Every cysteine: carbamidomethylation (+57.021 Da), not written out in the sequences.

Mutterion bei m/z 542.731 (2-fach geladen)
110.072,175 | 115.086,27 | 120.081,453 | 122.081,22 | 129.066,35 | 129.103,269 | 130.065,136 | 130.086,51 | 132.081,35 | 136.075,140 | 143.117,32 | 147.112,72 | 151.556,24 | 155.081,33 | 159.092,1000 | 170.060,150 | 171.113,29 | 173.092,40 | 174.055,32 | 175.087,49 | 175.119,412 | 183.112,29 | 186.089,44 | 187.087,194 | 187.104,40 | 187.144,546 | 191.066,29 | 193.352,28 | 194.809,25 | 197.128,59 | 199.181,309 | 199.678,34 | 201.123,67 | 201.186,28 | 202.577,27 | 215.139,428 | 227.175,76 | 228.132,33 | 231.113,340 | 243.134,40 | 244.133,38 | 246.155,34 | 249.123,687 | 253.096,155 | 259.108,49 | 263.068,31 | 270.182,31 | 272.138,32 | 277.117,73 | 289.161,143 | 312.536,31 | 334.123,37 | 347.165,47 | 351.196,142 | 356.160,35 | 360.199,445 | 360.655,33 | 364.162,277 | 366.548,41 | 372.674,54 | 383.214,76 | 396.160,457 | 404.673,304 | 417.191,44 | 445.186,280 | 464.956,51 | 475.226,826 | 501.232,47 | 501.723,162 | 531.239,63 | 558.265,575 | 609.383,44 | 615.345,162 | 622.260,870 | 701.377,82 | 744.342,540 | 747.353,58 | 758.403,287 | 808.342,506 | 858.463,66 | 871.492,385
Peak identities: 175.119 y1; 289.161 y2; 360.199 y3; 475.226 y4; 622.260 y5; 808.342 y6; 404.673 y6++; 277.117 b2; 272.138 y2-NH3; 558.265 y5-CH4SO; 744.342 y6-CH4SO; 372.674 y6-CH4SO++; 396.160 y6-NH3++; 259.108 b2-H2O; 445.186 b3-H2O; 249.123 a2; 186.089 int AN; 263.068 int M[Oxidation]D; 334.123 int WM[Oxidation]; 120.081 imm. F; 159.092 imm. W
Candidates, best first:
1. EFWM[Oxidation]DANR - 99%
PTMs: oxidation on M4
Formula: C47H65N13O15S
Intensity explained: 56%
Cleavages seen: 6 of 7
Protein match: Erbin (ERBIN, Q96RT1)
Position in protein: 211-218
Species: Homo sapiens
Neutral mass: 1083.447 Da

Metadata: Material from Homo sapiens was analysed. Peptides were generated by digestion with trypsin. For these spectra the fragmentation method was HCD.